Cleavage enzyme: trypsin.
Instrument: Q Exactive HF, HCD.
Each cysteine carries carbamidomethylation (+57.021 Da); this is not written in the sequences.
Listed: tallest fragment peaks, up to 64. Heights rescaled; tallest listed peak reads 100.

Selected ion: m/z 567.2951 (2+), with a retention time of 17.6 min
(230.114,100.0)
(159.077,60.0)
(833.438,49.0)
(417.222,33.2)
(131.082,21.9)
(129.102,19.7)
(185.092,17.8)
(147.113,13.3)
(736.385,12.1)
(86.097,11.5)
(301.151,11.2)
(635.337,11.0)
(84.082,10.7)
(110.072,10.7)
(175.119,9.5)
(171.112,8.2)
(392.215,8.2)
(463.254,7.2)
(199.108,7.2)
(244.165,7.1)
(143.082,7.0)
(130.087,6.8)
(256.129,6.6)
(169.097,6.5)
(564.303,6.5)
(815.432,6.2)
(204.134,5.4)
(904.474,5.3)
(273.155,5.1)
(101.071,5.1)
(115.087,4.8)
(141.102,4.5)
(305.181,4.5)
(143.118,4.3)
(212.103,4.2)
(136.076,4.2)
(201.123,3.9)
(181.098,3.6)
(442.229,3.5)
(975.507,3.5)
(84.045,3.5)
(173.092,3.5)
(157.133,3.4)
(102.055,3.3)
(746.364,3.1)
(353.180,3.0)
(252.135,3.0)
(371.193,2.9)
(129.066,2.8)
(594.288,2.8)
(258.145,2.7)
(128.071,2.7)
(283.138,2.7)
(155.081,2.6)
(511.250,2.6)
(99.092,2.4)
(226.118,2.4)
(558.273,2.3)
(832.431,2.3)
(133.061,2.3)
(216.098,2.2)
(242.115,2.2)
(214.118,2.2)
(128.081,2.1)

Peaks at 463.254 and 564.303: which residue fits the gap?
Gap: 101.049 | Match: threonine (T) | Residue mass: 101.048

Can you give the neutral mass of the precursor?
(m/z − 1.00728) × 2 = 1132.576 Da.

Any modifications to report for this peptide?
No modification to report.

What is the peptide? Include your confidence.
1. SAAAPTATASTGK, 99%

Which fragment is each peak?
* 230.114 = b3
* 159.077 = b2
* 833.438 = y9
* 417.222 = y9^2+
* 131.082 = a2
* 129.102 = y1-H2O
* 147.113 = y1
* 736.385 = y8
* 301.151 = b4
* 635.337 = y7
* 84.082 = immonium K-NH3
* 171.112 = PT-CO internal
* 392.215 = y4
* 463.254 = y5
* 199.108 = PT internal
* 143.082 = AA internal
* 130.087 = y1-NH3
* 169.097 = AP internal
* 564.303 = y6
* 815.432 = y9-H2O
* 204.134 = y2
* 904.474 = y10
* 273.155 = a4
* 115.087 = AA-CO internal
* 141.102 = AP-CO internal
* 305.181 = y3
* 212.103 = b3-H2O
* 181.098 = PT-H2O internal
* 442.229 = PTATA internal
* 975.507 = y11
* 173.092 = TA internal
* 371.193 = PTAT internal
* 283.138 = b4-H2O
* 155.081 = TA-H2O internal
* 214.118 = AAA internal

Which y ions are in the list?
y1, y2, y3, y4, y5, y6, y7, y8, y9, y10 and y11.